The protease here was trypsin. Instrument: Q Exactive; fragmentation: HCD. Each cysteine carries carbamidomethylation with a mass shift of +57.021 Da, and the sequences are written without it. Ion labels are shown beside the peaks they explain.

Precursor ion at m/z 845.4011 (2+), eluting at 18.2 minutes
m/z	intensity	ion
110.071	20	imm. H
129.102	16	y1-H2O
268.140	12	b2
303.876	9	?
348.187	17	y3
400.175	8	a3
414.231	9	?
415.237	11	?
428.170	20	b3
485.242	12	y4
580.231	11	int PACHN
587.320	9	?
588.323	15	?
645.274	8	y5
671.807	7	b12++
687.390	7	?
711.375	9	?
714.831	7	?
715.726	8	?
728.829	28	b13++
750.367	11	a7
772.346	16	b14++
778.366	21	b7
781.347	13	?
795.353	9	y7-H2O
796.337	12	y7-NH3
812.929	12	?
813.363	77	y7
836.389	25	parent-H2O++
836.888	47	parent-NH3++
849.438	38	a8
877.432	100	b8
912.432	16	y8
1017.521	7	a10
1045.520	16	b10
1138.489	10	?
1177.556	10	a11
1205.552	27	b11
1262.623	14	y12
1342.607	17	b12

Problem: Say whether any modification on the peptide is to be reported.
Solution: Yes. Modification entry: cyclisation to pyroglutamate on the N-terminus.

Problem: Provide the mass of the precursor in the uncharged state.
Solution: 1688.788 Da; that is (m/z − 1.00728) times 2.

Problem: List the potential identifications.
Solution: [Gln->pyro-Glu]-QRCPPGVVPACHNSK (99%)

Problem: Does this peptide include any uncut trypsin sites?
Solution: The count is 1, after R2.

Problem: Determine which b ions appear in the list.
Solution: b2, b3, b7, b8, b10, b11, b12, b13 and b14.

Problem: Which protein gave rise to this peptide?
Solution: Fatty acid synthase (FASN, P49327), residues 632 to 646.

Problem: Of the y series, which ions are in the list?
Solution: y3, y4, y5, y7, y8 and y12.